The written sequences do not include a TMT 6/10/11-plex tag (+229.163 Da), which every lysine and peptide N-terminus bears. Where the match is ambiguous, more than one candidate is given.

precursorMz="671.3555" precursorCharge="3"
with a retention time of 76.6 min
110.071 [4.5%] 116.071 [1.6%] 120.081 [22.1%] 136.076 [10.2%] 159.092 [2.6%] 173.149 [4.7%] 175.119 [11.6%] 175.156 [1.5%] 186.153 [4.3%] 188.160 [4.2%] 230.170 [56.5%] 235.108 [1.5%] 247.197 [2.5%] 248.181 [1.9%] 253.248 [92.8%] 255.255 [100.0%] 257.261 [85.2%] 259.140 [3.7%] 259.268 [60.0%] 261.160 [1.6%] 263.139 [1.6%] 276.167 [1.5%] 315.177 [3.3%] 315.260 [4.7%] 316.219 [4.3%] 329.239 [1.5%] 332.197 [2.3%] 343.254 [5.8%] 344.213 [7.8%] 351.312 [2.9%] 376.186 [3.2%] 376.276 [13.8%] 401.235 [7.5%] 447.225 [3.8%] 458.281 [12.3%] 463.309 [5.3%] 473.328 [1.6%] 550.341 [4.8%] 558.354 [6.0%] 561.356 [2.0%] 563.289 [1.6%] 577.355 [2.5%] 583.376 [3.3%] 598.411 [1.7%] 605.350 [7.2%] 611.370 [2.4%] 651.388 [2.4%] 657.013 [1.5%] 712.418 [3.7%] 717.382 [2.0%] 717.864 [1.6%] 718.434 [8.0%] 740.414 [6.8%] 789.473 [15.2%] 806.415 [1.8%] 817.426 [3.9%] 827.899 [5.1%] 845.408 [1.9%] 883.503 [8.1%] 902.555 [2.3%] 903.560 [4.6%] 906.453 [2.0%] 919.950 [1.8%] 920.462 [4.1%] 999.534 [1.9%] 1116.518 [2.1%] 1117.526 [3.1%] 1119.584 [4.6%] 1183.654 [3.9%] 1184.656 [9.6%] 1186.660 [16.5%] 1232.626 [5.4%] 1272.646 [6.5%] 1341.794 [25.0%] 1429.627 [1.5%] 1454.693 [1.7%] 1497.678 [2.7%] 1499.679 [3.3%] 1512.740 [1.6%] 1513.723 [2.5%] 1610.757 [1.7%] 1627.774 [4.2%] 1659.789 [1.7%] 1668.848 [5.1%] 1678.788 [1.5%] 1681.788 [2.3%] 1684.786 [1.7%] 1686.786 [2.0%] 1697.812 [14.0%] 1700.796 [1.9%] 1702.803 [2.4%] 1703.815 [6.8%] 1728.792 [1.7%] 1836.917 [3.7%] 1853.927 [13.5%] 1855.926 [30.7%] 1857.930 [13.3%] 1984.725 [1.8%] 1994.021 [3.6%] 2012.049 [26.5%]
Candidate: no peptide assigned

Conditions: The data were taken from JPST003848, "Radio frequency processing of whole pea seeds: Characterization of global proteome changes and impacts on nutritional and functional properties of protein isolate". Source species: Lathyrus oleraceus subsp. oleraceus. Sample conditions: material: seed protein isolate. Cleaved with trypsin. Measurements were performed with Q Exactive as the instrument.